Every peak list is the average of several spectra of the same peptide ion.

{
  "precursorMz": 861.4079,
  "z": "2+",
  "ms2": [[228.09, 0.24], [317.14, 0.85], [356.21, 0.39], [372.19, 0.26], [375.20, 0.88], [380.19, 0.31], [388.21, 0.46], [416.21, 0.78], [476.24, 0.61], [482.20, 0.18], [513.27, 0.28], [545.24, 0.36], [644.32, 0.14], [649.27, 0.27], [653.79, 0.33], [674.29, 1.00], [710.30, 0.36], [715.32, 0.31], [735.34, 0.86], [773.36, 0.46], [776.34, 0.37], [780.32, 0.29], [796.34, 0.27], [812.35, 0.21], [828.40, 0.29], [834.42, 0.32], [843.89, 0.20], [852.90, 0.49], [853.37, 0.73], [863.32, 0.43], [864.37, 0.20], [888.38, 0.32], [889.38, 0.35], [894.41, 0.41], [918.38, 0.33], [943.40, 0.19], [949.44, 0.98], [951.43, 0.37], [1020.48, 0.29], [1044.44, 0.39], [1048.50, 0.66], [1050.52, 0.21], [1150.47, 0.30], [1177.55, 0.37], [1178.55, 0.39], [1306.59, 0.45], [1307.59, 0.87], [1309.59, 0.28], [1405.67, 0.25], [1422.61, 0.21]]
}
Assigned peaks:
375.20	y3 +PMK
476.24	y4 +T
735.34	y6 +C(cam)V
834.42	y7 +V
949.44	y8 +D
1048.50	y9 +V
1177.55	y10 +E
1306.59	y11 +E
653.79	y11^2
1405.67	y12 +V
317.14	b4
416.21	b5 +V
545.24	b6 +E
674.29	b7 +E
773.36	b8 +V
888.38	b9 +D
228.09	b3-H2O
388.21	a5
852.90	parent-NH3^2
889.38	b9 13C
1178.55	y10 13C
First choice: SSAAVEEVDVC(cam)VTPMK
How sure: 99%
Chemical formula: C71H120N18O27S2; Theoretical neutral mass: 1720.8012 Da; Order not shown by the fragments: S1-A4, C11-V12, P14-K16

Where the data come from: Source organism: Zea mays. The spectra were recorded with CID fragmentation.